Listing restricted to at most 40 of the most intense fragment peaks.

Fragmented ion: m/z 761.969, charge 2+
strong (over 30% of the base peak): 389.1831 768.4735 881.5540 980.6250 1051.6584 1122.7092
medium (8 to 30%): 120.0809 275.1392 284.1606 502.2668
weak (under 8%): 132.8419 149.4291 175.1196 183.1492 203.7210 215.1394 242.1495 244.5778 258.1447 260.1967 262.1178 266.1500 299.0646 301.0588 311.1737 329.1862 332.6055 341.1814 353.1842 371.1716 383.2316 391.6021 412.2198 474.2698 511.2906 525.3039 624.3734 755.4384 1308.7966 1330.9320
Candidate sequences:
* LTSVAAVLPLAALQR: high
PTMs: none; Theoretical neutral mass: 1521.9243 Da; Intensity explained: 68%; Backbone bonds with an ion: 7 of 14; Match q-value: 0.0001; Protein: Supervillin-like (LOC113501174, A0A7E5WBG7); Location: 2401-2415; Observed mass: 1521.923 Da; Residues the ladder does not order: L1-T2, S3-V4, P9-Q14
Annotated peaks: 175.1196 is y1, 215.1394 is b2, 242.1495 is int LQ, 258.1447 is int SVA, 284.1606 is b3-H2O, 383.2316 is b4-H2O, 525.3039 is b6-H2O, 624.3734 is b7-H2O, 768.4735 is y7, 881.5540 is y8, 980.6250 is y9, 1051.6584 is y10, 1122.7092 is y11, 1308.7966 is y13

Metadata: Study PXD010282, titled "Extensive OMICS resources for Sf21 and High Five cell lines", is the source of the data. The study's record names Spodoptera frugiperda and Trichoplusia ni. Sample details: strain: High Five; material: cells; extract: tryptic peptides, high pH reversed-phase prefractionated; method: MaxQuant Andromeda peak list, HCD FTMS. The protease here was trypsin. Fragment peaks have been charge-reduced to 1+ wherever their charge could be determined.